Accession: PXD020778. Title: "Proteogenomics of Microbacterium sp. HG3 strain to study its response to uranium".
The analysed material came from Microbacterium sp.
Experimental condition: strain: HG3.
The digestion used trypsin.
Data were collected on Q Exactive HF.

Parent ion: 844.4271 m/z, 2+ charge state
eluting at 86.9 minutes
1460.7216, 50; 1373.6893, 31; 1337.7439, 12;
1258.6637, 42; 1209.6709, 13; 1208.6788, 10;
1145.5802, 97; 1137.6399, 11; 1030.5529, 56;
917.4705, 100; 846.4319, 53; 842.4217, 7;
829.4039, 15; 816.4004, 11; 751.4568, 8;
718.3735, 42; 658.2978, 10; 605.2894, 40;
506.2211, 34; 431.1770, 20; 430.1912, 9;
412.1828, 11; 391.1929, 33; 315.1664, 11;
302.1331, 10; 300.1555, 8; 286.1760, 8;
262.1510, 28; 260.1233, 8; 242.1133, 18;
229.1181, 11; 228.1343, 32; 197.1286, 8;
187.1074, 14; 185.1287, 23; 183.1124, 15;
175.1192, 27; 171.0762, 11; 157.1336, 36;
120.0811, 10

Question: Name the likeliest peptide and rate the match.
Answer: GAVSDLDLAQIVDESR
Probability correct: 99%

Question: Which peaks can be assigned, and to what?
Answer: 917.4705: y8, 1145.5802: y10, 1030.5529: y9, 846.4319: y7, 1460.7216: y13, 1258.6637: y11, 718.3735: y6, 605.2894: y5, 157.1336: internal LA-28, 506.2211: y4, 391.1929: y3, 228.1343: b3, 1373.6893: y12, 262.1510: y2, 175.1192: y1, 185.1287: internal LA, 431.1770: internal SDLD, 829.4039: y7-17, 187.1074: internal VS, 315.1664: b4, 229.1181: internal DL, 412.1828: b5-18, 302.1331: internal VSD, 658.2978: b7, 430.1912: b5, 300.1555: internal DLA, 842.4217: b9